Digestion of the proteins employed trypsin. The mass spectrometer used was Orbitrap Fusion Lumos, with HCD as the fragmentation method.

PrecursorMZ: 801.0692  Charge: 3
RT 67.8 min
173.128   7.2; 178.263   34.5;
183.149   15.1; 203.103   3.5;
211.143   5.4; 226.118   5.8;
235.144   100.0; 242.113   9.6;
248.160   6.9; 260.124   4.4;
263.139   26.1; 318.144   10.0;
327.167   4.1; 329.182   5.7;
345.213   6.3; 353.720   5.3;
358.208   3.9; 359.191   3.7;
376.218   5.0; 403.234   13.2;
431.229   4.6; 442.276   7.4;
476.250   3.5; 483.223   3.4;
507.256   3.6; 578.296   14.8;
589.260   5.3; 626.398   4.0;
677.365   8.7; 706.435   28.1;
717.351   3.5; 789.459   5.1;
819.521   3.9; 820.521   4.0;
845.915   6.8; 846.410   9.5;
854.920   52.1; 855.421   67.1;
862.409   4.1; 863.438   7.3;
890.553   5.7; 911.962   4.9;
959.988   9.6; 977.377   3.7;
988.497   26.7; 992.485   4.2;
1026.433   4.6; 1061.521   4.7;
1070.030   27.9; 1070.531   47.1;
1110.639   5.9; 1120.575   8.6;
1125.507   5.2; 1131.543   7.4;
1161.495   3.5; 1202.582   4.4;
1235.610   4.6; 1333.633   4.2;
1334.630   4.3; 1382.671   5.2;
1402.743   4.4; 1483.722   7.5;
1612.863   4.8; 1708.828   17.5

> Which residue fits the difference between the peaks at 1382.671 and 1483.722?
The gap amounts to 101.051; the matching residue is threonine (T) at residue mass 101.048.

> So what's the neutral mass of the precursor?
Neutral mass = 3 × (m/z − 1.00728) = 2400.186 Da.

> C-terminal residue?
K, that is, lysine.

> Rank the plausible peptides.
YVYGPLPQTFDKEWVAMQTK
Certainty: 0.99

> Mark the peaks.
235.144: a2
855.421: y14²⁺ iso1
854.920: y14²⁺
1070.531: y18²⁺ iso1
1070.030: y18²⁺
988.497: y17²⁺
263.139: b2
1708.828: y14
183.149: internal PL-CO
578.296: y5
318.144: internal YGP
959.988: y16²⁺
846.410: y7-NH3
677.365: y6
1120.575: y9
1483.722: y12
863.438: y7
248.160: y2
845.915: y14-H2O²⁺
226.118: internal PQ
211.143: internal PL
589.260: internal PQTFD
1382.671: y11
376.218: y3
1061.521: y18-NH3²⁺
1235.610: y10
431.229: internal YGPL
992.485: y8
327.167: internal PQT
358.208: y3-H2O
359.191: y3-NH3
507.256: y4
717.351: internal PQTFDK
483.223: b4
Apparently also in the isolation window: TTGIVM[Oxidation]DSGDGVTHTVPIYEGYALPHAILR/4 at m/z 800.66, with b2 203.103, b3 260.124, y6 706.435, y7 819.521, y8 890.553, y10 1110.639, y12 1402.743